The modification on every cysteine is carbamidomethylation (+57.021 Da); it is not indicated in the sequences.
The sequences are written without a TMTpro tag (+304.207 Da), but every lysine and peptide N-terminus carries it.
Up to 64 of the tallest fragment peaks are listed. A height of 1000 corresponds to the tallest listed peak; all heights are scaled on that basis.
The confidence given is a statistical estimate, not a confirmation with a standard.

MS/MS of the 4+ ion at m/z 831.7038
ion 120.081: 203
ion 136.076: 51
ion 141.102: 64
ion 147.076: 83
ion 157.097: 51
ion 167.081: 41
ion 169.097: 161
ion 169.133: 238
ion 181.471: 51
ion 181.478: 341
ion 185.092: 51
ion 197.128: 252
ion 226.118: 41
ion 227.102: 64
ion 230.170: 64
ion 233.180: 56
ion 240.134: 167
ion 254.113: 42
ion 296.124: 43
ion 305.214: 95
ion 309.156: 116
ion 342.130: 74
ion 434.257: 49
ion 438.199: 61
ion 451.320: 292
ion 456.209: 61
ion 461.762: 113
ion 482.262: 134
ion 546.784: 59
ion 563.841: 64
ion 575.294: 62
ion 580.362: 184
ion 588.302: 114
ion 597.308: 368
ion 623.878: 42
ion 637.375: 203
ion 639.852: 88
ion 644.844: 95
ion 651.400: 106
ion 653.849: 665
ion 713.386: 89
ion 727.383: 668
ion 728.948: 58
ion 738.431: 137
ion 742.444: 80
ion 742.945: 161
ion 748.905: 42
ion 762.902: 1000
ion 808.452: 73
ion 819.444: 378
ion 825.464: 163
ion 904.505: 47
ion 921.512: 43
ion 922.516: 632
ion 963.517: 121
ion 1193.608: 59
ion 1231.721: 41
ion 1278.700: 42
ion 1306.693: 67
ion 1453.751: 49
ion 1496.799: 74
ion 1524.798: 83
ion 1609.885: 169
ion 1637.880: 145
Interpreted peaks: 120.081 -> imm F, 141.102 -> int PA-CO, 157.097 -> int PS-CO, 167.081 -> int PS-H2O, 169.097 -> int PA, 169.133 -> int PV-CO, 185.092 -> int PS, 197.128 -> int PV, 227.102 -> int EP, 240.134 -> int PAA, 305.214 -> whole tag, 451.320 -> y1, 456.209 -> int PAASE, 461.762 -> y6 2+, 482.262 -> b7 2+, 546.784 -> b8 2+, 580.362 -> y2, 588.302 -> b9-H2O 2+, 597.308 -> b9 2+, 644.844 -> b10-H2O 2+, 651.400 -> y3, 653.849 -> b10 2+, 727.383 -> b11 2+, 738.431 -> y4, 762.902 -> b12 2+, 819.444 -> b13 2+, 825.464 -> y5, 904.505 -> y6-H2O, 922.516 -> y6, 963.517 -> b7, 1193.608 -> b9, 1231.721 -> y9, 1278.700 -> a10, 1306.693 -> b10, 1453.751 -> b11, 1496.799 -> a12, 1524.798 -> b12, 1609.885 -> a13, 1637.880 -> b13
Likeliest peptide: RGSGSVDETLFALPAASEPVIPSSAEK, confident
Monoisotopic mass: 3322.7906 Da
Mass error: -1.3 ppm
Intensity explained: 78%
Cleavages seen: 14 of 26
Organism: Mus musculus
Precursor neutral mass: 3322.786 Da
Residues the ladder does not order: R1-D7, P14-E18, P19-I21

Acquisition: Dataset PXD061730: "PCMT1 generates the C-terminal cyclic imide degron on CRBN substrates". The study covers Homo sapiens and Mus musculus. Experimental condition: run type: fraction series; material: hippocampus; tmt channels: wild type and Crbn knockout mice (4 each); fraction: 10. Enzyme: trypsin. Mass spectrometer: Orbitrap Eclipse. Fragmentation method: HCD.